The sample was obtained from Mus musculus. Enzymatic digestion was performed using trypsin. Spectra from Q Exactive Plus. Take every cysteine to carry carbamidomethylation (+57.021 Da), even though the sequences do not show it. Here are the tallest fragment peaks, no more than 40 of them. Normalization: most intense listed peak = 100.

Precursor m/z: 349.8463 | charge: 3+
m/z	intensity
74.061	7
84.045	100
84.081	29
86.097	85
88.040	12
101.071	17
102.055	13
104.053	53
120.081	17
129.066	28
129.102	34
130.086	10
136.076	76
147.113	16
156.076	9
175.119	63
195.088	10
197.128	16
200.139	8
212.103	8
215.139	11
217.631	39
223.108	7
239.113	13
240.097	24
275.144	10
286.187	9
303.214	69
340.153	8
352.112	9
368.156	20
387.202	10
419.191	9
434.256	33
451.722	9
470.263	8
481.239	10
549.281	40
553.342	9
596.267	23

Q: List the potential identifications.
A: QQEIDMKR
ID confidence: 0.99
Not ruled out: none close

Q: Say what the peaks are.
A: imm. E-H2O (84.045), imm. L/I (86.097), y2 (303.214), y1 (175.119), imm. M (104.053), y4 (549.281), y3^2+ (217.631), y3 (434.256), imm. K-NH3 (84.081), b2-NH3 (240.097), b5-H2O (596.267), b3-H2O (368.156), a1 (101.071), imm. E (102.055), b2-H2O (239.113), imm. D (88.040), b4-H2O (481.239), y6-H2O^2+ (387.202), y4^2+ (275.144), y7-NH3^2+ (451.722), y2-NH3 (286.187)

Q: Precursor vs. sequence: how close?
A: The calculated value is m/z 349.8466, and the resulting error is -0.8 ppm.

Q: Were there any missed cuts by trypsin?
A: 1 found, after K7.

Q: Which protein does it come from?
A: Unconventional myosin-VI (Myo6, Q64331), residues 1136 to 1143.